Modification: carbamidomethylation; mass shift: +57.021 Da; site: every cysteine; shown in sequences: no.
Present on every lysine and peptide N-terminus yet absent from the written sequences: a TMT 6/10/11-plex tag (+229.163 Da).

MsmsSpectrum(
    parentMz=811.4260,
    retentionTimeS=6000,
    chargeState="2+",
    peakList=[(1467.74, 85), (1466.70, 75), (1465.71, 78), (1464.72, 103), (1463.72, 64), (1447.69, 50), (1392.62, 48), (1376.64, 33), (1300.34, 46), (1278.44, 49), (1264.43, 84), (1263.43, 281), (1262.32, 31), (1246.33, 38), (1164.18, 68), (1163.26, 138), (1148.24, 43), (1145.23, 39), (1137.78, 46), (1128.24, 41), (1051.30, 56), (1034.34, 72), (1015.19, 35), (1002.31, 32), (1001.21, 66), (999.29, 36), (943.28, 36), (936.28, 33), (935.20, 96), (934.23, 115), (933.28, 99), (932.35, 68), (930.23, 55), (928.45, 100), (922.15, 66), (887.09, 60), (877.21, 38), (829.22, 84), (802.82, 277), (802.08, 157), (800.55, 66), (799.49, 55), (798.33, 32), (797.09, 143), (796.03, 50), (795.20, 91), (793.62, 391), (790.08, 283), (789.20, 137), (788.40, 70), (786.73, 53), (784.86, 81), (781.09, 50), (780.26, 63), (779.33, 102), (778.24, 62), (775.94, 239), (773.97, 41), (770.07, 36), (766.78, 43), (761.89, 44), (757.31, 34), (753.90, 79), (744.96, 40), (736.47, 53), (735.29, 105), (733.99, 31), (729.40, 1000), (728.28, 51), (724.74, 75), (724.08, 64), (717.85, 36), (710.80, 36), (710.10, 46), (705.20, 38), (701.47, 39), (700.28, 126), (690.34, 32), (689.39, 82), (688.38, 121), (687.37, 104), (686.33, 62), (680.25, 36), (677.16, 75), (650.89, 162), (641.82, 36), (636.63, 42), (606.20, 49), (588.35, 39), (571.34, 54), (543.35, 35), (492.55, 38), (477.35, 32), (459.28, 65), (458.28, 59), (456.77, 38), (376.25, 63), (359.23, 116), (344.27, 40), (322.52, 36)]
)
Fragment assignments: {"y3 +IAR": 359.23, "y7": 793.62, "y9 +EE": 1051.30, "y11 +NL": 1278.44, "b1 +N": 344.27, "b2 +N": 458.28, "b3 +L": 571.34, "b4 +E": 700.28, "b5 +E": 829.22, "b9": 1263.43, "b10 +I": 1376.64, "b11 +A": 1447.69, "a3": 543.35, "b4 isotope": 701.47, "b9 isotope": 1264.43}
Proposed sequence: NNLEETAFDIAR [0.99]
Modified residues: only the fixed ones; Calculated mass: 1620.8310 Da; Cleavages seen: 8 of 11; Source protein: Ankyrin repeat domain-containing protein 49 (ANKRD49, Q8WVL7); Location: 206-217; Taxon: Homo sapiens; Neutral mass: 1620.837 Da; Order taken from the database: T6-D9

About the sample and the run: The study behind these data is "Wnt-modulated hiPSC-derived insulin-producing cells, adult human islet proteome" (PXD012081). Organism of origin: Homo sapiens. Sample conditions: run type: fraction series; material: hiPSC-derived pancreatic endocrine cells and adult pancreatic islets (mixed in TMT pool); extract: basic pH reversed-phase peptide fraction. enzyme=trypsin. Mass spectrometer: Orbitrap Fusion. Fragmentation method: CID. Fragments were measured at unit resolution, so match them within 0.5 m/z.